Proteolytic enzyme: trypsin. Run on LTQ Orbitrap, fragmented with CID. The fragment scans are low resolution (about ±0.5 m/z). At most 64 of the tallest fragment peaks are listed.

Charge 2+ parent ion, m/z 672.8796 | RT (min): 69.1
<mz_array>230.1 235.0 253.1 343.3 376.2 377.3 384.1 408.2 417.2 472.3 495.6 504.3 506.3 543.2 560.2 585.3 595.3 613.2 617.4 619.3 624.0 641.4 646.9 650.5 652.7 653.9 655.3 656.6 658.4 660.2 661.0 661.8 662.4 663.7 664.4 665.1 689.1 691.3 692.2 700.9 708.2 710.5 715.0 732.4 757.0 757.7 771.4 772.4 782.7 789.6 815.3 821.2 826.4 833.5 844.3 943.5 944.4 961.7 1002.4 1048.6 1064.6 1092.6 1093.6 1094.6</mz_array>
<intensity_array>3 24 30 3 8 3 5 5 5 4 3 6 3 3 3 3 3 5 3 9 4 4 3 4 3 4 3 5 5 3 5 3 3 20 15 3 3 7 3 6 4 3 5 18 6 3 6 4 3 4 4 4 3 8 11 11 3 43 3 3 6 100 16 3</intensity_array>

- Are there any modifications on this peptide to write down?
  Yes, it carries a TMT 6/10/11-plex tag on the N-terminus.

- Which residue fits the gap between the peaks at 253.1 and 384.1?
  The difference is 131.0, which corresponds to methionine (M), residue mass 131.0.

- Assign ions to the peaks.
  235.0 [y(2)-H2O+]; 253.1 [y(2)+]; 343.3 [b(1)+]; 384.1 [y(3)+]; 506.3 [b(2)+]; 613.2 [y(5)+]; 619.3 [b(3)+]; 663.7 [prec-H2O++]; 708.2 [y(6)-H2O+]; 732.4 [b(4)+]; 833.5 [b(5)+]; 943.5 [b(6)-H2O+]; 961.7 [b(6)+]; 1002.4 [y(8)+]; 1064.6 [a(7)+]; 1092.6 [b(7)+]; 1093.6 [b(7)+ M+1]

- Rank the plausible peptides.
  1. (tmt)-LYLLTQMPH, probability 99%

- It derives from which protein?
  TRPM8 channel-associated factor 1 (TCAF1, Q9Y4C2), residues 913 to 921.